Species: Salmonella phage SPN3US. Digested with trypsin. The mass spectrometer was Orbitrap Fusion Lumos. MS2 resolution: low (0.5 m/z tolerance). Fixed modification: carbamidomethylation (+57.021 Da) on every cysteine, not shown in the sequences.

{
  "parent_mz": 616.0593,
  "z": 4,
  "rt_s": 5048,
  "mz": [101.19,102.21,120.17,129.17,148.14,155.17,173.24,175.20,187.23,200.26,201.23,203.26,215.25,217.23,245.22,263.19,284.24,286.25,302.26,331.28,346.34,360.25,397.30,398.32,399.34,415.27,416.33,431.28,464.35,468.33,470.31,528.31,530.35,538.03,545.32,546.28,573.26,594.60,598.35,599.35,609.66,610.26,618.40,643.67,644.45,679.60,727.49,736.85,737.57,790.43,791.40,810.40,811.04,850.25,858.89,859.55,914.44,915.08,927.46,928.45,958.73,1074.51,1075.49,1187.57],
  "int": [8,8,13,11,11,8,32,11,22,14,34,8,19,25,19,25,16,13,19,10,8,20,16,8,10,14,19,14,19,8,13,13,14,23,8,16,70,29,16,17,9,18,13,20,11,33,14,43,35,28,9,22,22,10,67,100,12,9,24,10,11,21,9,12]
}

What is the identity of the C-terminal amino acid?
Arginine, symbol R.

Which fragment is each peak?
y1+ = 175.20, y3+ = 416.33, y5+ = 618.40, y7+ = 790.43, y8+ = 927.46, y8++ = 464.35, y9+ = 1074.51, y9++ = 538.03, y10+ = 1187.57, y12++ = 679.60, y13++ = 736.85, y14++ = 810.40, y15++ = 858.89, y15+++ = 573.26, y17++ = 958.73, b2+ = 201.23, b2++ = 101.19, b3+ = 302.26, b4+ = 415.27, b5+ = 546.28, y3-NH3+ = 399.34, b3-H2O+ = 284.24, b4-H2O+ = 397.30, b5-H2O+ = 528.31, b6-H2O+ = 599.35, a2+ = 173.24, F immonium = 120.17, y7+ isotope = 791.40, y8+ isotope = 928.45, y9+ isotope = 1075.49

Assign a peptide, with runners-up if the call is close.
{"AETLMAQPFDAVIFHGDSDKLR": 0.99}